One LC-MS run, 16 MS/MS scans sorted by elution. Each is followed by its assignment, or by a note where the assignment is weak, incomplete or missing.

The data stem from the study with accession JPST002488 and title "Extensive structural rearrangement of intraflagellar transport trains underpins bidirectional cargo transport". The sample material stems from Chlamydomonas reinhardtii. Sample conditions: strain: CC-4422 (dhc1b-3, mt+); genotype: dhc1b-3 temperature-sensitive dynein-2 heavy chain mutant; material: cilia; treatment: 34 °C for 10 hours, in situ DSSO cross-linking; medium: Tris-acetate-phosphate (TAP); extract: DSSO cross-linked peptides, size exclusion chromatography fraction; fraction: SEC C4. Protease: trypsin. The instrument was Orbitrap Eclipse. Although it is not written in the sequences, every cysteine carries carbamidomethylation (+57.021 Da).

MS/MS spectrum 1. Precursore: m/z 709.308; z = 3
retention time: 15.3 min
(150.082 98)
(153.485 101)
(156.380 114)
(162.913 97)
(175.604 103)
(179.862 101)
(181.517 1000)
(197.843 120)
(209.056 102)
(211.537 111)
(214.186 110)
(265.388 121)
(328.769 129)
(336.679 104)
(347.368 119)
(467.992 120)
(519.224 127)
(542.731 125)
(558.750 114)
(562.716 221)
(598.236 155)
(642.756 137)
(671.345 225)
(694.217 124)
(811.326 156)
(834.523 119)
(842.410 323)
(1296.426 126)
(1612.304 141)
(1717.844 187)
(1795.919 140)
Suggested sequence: DSSAHEGDGAGASAAGGGPTSPGGR
Estimated probability: 0.60
Runners-up: other, 0.40
Interpreted peaks:
  562.72 b13-H2O 2+
  598.24 b14-H2O 2+
  642.76 b15 2+
  671.35 y7
  842.41 y10

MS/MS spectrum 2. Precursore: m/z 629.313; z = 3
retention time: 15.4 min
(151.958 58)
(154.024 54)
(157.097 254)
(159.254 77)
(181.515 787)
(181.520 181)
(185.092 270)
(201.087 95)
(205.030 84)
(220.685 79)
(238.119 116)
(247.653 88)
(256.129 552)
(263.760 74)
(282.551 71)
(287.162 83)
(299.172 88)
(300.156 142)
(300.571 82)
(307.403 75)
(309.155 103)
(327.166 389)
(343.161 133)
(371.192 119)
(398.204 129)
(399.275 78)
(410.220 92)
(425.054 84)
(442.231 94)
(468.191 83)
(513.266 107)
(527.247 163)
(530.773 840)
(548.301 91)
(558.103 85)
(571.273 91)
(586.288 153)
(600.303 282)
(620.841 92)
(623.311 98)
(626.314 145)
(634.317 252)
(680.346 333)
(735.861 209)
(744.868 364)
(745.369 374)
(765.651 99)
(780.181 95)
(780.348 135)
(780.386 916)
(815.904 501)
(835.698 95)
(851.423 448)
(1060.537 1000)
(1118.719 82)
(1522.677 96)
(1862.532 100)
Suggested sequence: SPAAAEVAEPGSGKGAGSTGGK
Estimated probability: 0.90
Mods: none | Calculated monoisotopic mass: 1884.9177 Da | Share of listed intensity explained: 72% | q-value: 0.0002
Interpreted peaks:
  157.10 a2
  185.09 b2
  201.09 internal AE
  238.12 b3-H2O
  256.13 b3
  299.17 a4
  300.16 internal AEV
  309.16 b4-H2O
  327.17 b4
  343.16 internal AAAE
  371.19 internal AAEV
  398.20 b5
  410.22 y10 2+
  527.25 b6
  530.77 y13 2+
  586.29 y14-H2O 2+
  600.30 y21 3+
  623.31 precursor-H2O 3+
  626.31 b7
  634.32 y8
  680.35 y16 2+
  735.86 y17-H2O 2+
  744.87 y17 2+
  745.37 y17 2+ isotope
  780.39 y18 2+
  815.90 y19 2+
  851.42 y20 2+
  1060.54 y13

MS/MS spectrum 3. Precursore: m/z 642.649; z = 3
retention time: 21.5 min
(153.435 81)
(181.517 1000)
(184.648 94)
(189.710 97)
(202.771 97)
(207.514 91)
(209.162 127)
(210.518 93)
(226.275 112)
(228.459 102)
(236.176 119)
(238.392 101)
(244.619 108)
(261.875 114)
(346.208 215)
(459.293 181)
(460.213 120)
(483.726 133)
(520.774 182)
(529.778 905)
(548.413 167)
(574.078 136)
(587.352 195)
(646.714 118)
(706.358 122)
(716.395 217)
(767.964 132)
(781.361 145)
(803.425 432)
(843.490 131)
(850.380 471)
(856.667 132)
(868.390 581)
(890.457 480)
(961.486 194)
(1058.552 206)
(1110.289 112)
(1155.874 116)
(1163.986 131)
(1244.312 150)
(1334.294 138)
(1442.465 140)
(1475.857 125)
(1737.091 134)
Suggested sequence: LGGGPGGGGGGGSPASSEQLGAAK
Estimated probability: 0.90
Mods: none | Calculated monoisotopic mass: 1924.9239 Da | Share of listed intensity explained: 49% | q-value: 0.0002
Interpreted peaks:
  346.21 y4
  459.29 y5
  520.77 y11-H2O 2+
  529.78 y11 2+
  587.35 y6
  716.40 y7
  781.36 b12
  803.43 y8
  850.38 b13-H2O
  868.39 b13
  890.46 y9
  961.49 y10
  1058.55 y11

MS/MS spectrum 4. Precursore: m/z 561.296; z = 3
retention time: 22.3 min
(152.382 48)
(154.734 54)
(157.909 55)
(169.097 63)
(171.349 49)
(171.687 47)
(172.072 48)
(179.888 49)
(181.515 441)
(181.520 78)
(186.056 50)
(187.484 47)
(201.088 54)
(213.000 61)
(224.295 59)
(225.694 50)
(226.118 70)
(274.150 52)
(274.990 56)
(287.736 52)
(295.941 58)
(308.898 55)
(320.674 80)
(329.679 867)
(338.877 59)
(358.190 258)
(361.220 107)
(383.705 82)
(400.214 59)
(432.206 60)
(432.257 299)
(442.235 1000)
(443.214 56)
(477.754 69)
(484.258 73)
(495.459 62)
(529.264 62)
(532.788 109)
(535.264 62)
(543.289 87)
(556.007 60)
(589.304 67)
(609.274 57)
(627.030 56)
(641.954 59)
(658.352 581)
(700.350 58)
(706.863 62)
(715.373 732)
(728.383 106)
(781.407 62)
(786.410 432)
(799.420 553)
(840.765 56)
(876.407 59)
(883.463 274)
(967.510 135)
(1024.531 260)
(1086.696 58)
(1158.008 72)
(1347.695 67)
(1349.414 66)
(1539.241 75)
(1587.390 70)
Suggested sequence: VKELEEAPAGPEAVSR
Estimated probability: 0.90
Mods: none | Calculated monoisotopic mass: 1680.8683 Da | Share of listed intensity explained: 69% | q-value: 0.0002
Interpreted peaks:
  169.10 internal AP
  201.09 internal EA
  226.12 internal PAG
  320.67 y6-H2O 2+
  329.68 y6 2+
  358.19 y7 2+
  361.22 y3
  400.21 b7 2+
  432.26 y4
  442.24 y9 2+
  443.21 internal LEEA
  477.75 y10 2+
  484.26 b9 2+
  543.29 y5-H2O
  658.35 y6
  715.37 y7
  728.38 b6
  781.41 b7-H2O
  786.41 y8
  799.42 b7
  883.46 y9
  967.51 b9
  1024.53 b10

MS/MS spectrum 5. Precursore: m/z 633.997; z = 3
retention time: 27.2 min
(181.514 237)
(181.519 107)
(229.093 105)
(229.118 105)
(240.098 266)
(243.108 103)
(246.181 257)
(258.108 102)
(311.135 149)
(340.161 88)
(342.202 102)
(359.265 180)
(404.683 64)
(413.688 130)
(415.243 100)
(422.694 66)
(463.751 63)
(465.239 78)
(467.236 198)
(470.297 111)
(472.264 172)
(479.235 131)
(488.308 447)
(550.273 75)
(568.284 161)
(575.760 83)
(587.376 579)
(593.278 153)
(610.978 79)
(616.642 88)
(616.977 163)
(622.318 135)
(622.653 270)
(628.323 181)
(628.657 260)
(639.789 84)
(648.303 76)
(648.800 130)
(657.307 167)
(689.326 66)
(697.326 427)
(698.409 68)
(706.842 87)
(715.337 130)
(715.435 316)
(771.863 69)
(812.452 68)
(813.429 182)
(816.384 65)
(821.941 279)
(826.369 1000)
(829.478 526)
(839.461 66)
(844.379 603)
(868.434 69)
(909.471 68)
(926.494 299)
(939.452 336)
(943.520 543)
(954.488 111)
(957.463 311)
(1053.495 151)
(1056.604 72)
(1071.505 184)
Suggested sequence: EQARTEELNNQVELVK
Estimated probability: 0.99
Mods: none | Calculated monoisotopic mass: 1898.9698 Da | Share of listed intensity explained: 84% | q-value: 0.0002
Interpreted peaks:
  229.09 internal NN
  229.12 internal VE
  240.10 b2-H2O
  243.11 internal NQ
  246.18 y2
  258.11 b2
  311.14 b3-H2O
  342.20 internal VEL
  359.27 y3
  413.69 b7-H2O 2+
  415.24 y7 2+
  422.69 b7 2+
  463.75 y8-NH3 2+
  467.24 b4-H2O
  470.30 y4-H2O
  472.26 y8 2+
  479.24 b8 2+
  488.31 y4
  568.28 b5-H2O
  587.38 y5
  593.28 b10 2+
  628.32 precursor-NH3 3+
  628.66 precursor-NH3 3+ isotope
  648.30 b11-H2O 2+
  648.80 b11-NH3 2+
  657.31 b11 2+
  697.33 b6-H2O
  698.41 y6-NH3
  706.84 b12 2+
  715.34 b6
  715.44 y6
  812.45 y7-NH3
  813.43 y14-NH3 2+
  816.38 a7
  821.94 y14 2+
  826.37 b7-H2O
  829.48 y7
  844.38 b7
  868.43 b15-H2O 2+
  926.49 y8-NH3
  939.45 b8-H2O
  943.52 y8
  957.46 b8
  1053.50 b9-H2O
  1056.60 y9
  1071.51 b9

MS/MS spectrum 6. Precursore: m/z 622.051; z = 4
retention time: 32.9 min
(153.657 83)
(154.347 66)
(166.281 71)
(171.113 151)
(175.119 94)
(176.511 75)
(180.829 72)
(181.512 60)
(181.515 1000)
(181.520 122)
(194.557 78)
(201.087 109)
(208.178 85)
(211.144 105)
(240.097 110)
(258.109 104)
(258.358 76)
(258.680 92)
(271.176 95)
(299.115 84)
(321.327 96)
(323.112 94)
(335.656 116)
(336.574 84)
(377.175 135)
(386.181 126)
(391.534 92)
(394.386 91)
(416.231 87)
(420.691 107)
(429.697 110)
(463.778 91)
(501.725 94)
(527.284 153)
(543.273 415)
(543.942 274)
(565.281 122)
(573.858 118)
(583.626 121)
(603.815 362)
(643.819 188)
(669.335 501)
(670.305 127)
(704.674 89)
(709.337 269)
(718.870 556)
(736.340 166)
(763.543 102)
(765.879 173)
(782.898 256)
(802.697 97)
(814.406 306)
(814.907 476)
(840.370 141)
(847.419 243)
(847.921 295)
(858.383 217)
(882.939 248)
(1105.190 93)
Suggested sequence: RHFNDTSPLMQATLHGAMSSGAR
Estimated probability: 0.90
Mods: none | Calculated monoisotopic mass: 2484.1750 Da | Share of listed intensity explained: 31% | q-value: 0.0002
Interpreted peaks:
  175.12 y1
  335.66 b5 2+
  377.18 b6-H2O 2+
  386.18 b6 2+
  420.69 b7-H2O 2+
  429.70 b7 2+
  543.27 y16 3+
  643.82 y13 2+
  670.31 b5
  709.34 y14 2+
  736.34 y8
  765.88 y15 2+
  814.41 y16 2+
  814.91 y16 2+ isotope
  840.37 b7-H2O
  858.38 b7

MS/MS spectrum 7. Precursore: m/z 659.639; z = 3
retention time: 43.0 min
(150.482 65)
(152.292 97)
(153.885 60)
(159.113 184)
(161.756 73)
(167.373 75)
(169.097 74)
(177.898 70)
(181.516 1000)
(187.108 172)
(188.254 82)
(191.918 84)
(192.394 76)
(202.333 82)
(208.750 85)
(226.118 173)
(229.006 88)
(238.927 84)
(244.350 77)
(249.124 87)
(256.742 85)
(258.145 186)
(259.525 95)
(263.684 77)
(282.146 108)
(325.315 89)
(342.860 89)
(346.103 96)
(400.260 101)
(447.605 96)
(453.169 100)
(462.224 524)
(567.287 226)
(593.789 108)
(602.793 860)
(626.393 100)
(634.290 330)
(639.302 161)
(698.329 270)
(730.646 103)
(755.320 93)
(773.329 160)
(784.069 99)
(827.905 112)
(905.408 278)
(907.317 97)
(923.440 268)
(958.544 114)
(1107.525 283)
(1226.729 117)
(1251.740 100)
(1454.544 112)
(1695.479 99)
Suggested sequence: SVAAEEDAPPSPQMFASSR
Estimated probability: 0.90
Mods: none | Calculated monoisotopic mass: 1975.8946 Da | Share of listed intensity explained: 41% | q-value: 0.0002
Interpreted peaks:
  159.11 a2
  169.10 b2-H2O
  187.11 b2
  258.15 b3
  282.15 internal PPS
  462.22 y8 2+
  567.29 y5
  593.79 y11-H2O 2+
  602.79 y11 2+
  698.33 y6
  755.32 b8-H2O
  773.33 b8
  923.44 y8
  1107.53 y10

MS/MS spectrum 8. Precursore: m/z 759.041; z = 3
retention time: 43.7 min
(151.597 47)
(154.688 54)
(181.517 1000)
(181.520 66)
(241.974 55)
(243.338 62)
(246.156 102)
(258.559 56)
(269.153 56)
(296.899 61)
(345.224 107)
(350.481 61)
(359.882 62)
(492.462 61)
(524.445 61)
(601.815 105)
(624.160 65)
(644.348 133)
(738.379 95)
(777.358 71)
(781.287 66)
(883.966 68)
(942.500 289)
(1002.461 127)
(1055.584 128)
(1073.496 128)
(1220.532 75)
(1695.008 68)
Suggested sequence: TSGLRDQLALM[+15.9949]ADDQNNAVAR
Estimated probability: 0.90
Mods: oxidation on M11 | Calculated monoisotopic mass: 2274.1023 Da | Share of listed intensity explained: 36% | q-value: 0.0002
Interpreted peaks:
  246.16 y2
  345.22 y3
  601.82 b11 2+
  644.35 y6
  942.50 b9
  1002.46 y9
  1055.58 b10
  1073.50 y10
  1220.53 y11

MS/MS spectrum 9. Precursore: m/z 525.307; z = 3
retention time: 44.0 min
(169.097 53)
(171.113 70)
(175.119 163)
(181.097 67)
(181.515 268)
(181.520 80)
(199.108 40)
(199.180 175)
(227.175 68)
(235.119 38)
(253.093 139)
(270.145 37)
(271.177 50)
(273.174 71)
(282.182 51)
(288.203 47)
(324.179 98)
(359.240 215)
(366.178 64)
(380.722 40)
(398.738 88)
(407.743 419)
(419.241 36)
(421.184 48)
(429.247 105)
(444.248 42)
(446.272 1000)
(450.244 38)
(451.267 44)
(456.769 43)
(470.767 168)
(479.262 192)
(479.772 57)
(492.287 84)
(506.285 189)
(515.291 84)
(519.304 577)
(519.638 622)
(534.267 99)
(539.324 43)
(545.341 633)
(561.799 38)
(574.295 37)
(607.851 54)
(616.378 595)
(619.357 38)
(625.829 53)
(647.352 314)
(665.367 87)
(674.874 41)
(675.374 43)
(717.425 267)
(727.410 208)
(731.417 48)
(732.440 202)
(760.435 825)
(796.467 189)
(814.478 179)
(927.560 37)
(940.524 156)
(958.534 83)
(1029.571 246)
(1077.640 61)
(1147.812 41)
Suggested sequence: IIDHPALPTAVSALR
Estimated probability: 0.99
Mods: none | Calculated monoisotopic mass: 1572.8988 Da | Share of listed intensity explained: 89% | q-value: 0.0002
Interpreted peaks:
  169.10 internal PA
  171.11 internal AV
  175.12 y1
  181.10 internal PT-H2O
  199.11 internal PT
  199.18 a2
  227.18 b2
  235.12 internal HP
  253.09 internal DH
  270.15 internal PTA
  271.18 y2-NH3
  273.17 y5 2+
  282.18 internal PAL
  288.20 y2
  324.18 b6 2+
  359.24 y3
  366.18 internal IDH
  380.72 b7 2+
  398.74 y8-H2O 2+
  407.74 y8 2+
  419.24 internal HPAL
  421.18 internal DHPA
  429.25 b8 2+
  446.27 y4
  451.27 a4
  470.77 b9-H2O 2+
  479.26 b4
  479.77 b9 2+
  506.29 b10-H2O 2+
  515.29 b10 2+
  519.30 precursor-H2O 3+
  519.64 precursor-H2O 3+ isotope
  539.32 y11-H2O 2+
  545.34 y5
  607.85 y12-H2O 2+
  616.38 y6
  619.36 a6
  647.35 b6
  665.37 y13-H2O 2+
  717.43 y7
  732.44 a7
  760.44 b7
  796.47 y8-H2O
  814.48 y8
  927.56 y9
  940.52 b9-H2O
  958.53 b9
  1029.57 b10
  1077.64 y11-H2O

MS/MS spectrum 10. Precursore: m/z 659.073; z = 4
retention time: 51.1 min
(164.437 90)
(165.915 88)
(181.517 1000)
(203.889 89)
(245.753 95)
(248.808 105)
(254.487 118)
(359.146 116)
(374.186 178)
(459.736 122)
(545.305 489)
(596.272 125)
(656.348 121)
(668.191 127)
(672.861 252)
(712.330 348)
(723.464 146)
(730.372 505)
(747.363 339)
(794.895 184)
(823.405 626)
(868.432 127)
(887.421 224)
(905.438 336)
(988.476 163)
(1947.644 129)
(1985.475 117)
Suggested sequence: TKGFYDLYGEDALKDGISDGNGGLK
Estimated probability: 0.90
Mods: none | Calculated monoisotopic mass: 2632.2657 Da | Share of listed intensity explained: 52% | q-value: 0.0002
Interpreted peaks:
  374.19 y8 2+
  545.31 y6
  672.86 y14 2+
  712.33 b6
  730.37 y15 2+
  747.36 y8
  794.90 y16 2+
  823.41 y17 2+
  887.42 b16 2+
  988.48 b8

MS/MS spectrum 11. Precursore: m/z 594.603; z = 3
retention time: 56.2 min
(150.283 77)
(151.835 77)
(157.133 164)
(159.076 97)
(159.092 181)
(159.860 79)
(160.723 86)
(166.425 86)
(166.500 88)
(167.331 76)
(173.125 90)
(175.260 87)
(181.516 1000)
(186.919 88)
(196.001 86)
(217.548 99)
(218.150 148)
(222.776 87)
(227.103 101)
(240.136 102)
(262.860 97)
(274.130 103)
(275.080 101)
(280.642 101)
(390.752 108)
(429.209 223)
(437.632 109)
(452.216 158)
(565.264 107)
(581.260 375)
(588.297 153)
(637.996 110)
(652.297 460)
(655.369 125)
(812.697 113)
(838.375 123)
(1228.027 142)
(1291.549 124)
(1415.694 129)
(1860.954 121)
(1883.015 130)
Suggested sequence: ASGNVAGLCNWAESM[+15.9949]AK
Estimated probability: 0.90
Mods: oxidation on M15 | Calculated monoisotopic mass: 1780.7873 Da | Share of listed intensity explained: 31% | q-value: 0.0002
Interpreted peaks:
  159.08 b2
  159.09 W immonium
  218.15 y2
  429.21 b5
  452.22 y4
  581.26 y5
  588.30 y6-CH4SO
  652.30 y6
  838.38 y7

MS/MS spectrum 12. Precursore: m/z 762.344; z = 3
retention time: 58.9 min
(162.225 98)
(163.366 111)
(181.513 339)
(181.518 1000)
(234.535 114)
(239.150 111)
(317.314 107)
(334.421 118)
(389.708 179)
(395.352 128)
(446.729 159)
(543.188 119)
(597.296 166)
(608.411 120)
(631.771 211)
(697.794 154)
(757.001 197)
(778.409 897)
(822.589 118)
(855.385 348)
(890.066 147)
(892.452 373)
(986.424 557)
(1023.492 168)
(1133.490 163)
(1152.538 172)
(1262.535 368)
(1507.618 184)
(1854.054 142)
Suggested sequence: VRPEDEEMFEMNPTEYIR
Estimated probability: 0.90
Mods: none | Calculated monoisotopic mass: 2284.0140 Da | Share of listed intensity explained: 57% | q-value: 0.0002
Interpreted peaks:
  239.15 b2-NH3
  389.71 y6 2+
  446.73 y7 2+
  597.30 b5
  631.77 b10 2+
  778.41 y6
  855.39 b7
  892.45 y7
  986.42 b8
  1023.49 y8
  1133.49 b9
  1152.54 y9
  1262.54 b10
  1507.62 b12

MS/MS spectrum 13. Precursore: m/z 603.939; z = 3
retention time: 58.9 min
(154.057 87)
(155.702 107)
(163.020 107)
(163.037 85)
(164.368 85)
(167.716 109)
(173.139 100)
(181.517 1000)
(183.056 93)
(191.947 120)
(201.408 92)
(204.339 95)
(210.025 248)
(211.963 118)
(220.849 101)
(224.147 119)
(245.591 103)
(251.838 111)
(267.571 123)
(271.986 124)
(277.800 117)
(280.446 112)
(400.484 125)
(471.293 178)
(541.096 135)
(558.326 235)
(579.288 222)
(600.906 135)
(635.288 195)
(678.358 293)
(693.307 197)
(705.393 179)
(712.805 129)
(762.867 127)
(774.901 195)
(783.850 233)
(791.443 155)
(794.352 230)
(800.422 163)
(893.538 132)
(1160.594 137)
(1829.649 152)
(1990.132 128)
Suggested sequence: LM[+15.9949]LTCYFATDTDNTK
Estimated probability: 0.60
Runners-up: other, 0.40
Interpreted peaks:
  635.29 b5
  693.31 y6
  794.35 y7

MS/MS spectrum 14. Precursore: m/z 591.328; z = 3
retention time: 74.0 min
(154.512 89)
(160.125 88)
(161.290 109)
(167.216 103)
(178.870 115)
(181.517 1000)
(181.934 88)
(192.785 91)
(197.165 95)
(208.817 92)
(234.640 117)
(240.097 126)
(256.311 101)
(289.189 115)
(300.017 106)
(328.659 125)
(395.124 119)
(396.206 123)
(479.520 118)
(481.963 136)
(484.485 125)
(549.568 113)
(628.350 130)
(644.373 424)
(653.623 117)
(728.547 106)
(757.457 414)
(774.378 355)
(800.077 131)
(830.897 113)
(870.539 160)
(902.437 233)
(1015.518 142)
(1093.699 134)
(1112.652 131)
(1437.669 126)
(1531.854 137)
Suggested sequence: APNYSLQQLIQQVAAK
Estimated probability: 0.90
Mods: none | Calculated monoisotopic mass: 1770.9628 Da | Share of listed intensity explained: 30% | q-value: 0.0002
Interpreted peaks:
  289.19 y3
  644.37 y6
  757.46 y7
  774.38 b7
  870.54 y8
  902.44 b8
  1015.52 b9

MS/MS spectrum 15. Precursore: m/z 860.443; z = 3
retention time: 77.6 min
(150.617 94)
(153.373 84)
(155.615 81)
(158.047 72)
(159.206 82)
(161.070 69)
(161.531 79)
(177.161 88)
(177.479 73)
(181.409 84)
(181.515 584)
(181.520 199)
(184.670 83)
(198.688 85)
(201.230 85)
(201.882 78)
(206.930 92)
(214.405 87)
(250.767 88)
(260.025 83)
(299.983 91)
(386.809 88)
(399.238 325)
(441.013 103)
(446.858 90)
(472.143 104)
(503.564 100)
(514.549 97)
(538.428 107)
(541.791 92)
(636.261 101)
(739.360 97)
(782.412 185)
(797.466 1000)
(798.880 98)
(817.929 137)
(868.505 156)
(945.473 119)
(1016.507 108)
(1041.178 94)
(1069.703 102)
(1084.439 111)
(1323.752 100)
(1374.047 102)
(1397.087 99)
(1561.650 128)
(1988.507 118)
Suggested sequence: MTTDGQVLVAPADDPSLAPPLAPFR
Estimated probability: 0.60
Runners-up: other, 0.40
Interpreted peaks:
  399.24 y7 2+
  782.41 y15 2+
  797.47 y7
  817.93 y16 2+
  868.51 y8
  945.47 b9
  1016.51 b10

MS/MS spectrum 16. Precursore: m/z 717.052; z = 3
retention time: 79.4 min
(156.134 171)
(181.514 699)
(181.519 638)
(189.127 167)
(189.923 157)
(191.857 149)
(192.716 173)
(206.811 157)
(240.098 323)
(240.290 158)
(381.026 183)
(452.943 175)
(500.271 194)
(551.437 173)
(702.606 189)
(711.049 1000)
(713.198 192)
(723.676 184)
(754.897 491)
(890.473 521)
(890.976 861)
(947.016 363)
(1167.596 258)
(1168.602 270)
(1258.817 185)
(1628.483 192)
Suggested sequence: QQISALDLICSIYNKVQR
Estimated probability: 0.60
Runners-up: other, 0.40
Interpreted peaks:
  240.10 b2-NH3
  711.05 precursor-H2O 3+
  754.90 y12 2+
  890.47 y15 2+
  890.98 y15 2+ isotope
  947.02 y16 2+
  1167.60 y9
  1168.60 y9 isotope